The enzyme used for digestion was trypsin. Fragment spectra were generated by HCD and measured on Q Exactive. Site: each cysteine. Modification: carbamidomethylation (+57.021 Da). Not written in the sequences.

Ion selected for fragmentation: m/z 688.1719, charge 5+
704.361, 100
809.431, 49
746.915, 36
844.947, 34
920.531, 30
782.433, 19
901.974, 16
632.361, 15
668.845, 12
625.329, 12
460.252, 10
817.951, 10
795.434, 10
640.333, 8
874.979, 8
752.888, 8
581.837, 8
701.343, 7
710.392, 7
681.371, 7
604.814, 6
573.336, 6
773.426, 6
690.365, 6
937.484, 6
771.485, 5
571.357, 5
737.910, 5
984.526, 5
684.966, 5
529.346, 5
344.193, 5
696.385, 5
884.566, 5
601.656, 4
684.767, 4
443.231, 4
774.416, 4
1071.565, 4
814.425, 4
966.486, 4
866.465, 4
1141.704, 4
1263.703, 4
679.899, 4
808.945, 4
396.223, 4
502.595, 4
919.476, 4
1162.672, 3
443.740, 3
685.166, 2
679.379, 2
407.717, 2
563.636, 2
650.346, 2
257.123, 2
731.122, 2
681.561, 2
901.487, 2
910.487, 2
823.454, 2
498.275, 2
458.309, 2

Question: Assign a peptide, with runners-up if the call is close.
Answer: CREALAIAVSHAGAPIANAATQTK[+114.0429]PLHIGNAAK - 0.99

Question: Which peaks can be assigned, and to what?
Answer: b14++ 704.361, b16++ 809.431, y13++ 746.915, b17++ 844.947, y9 920.531, y14++ 782.433, b18++ 901.974, y11++ 632.361, b13++ 668.845, b19+++ 625.329, y5 460.252, y15++ 817.951, b12++ 640.333, y16++ 874.979, b15++ 752.888, y10++ 581.837, b6 701.343, y7 710.392, b11++ 604.814, y6 573.336, y14-H2O++ 773.426, b19++ 937.484, y13-H2O++ 737.910, b9 984.526, prec-NH3^5 13C 684.966, TK[+114.0429] internal 344.193, y12++ 696.385, b18+++ 601.656, prec-NH3^5 684.767, b8++ 443.231, b10 1071.565, b7 814.425, y16-NH3++ 866.465, y11 1263.703, y15-H2O++ 808.945, PIAN internal 396.223, y10 1162.672, prec-NH3^5 13C2 685.166, b7++ 407.717, b17+++ 563.636, ANA internal 257.123, y17-H2O++ 901.487, y17++ 910.487, y13+++ 498.275

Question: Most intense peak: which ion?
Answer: Ion: b14++. m/z: 704.361. Corresponds to the first 14 residues (CREALAIAVSHAGA), charge 2+.

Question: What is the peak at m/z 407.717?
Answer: The ion observed at m/z 407.717 is b7++. It represents the first 7 residues (CREALAI), charge 2+.